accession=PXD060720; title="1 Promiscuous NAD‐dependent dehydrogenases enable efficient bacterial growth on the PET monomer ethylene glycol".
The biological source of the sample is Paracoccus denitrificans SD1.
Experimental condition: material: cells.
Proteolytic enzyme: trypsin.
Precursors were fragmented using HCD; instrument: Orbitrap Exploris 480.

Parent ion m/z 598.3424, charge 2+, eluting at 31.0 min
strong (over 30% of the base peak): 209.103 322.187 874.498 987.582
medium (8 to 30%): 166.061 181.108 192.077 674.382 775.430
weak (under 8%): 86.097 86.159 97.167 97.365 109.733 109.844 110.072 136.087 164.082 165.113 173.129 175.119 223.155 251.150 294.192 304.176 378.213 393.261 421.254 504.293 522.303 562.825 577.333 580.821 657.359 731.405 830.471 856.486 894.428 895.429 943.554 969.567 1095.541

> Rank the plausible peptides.
AHIVTPSITTR
Estimated probability: 99%

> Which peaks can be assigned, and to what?
209.10 -> b2 | 874.50 -> y8 | 987.58 -> y9 | 322.19 -> b3 | 775.43 -> y7 | 674.38 -> y6 | 181.11 -> a2 | 110.07 -> immonium H | 562.83 -> y10(2+) | 421.25 -> b4 | 223.16 -> int. HI-CO | 251.15 -> int. HI | 86.10 -> immonium L/I | 175.12 -> y1 | 504.29 -> b5-H2O | 304.18 -> b3-H2O | 522.30 -> b5 | 856.49 -> y8-H2O | 657.36 -> y6-NH3 | 393.26 -> a4 | 294.19 -> a3 | 577.33 -> y5 | 969.57 -> y9-H2O

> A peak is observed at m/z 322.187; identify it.
It is b3 at m/z 322.187: the first 3 residues (AHI), charge 1+.

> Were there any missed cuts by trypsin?
Missed cleavages: none.

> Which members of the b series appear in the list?
b2, b3, b4 and b5.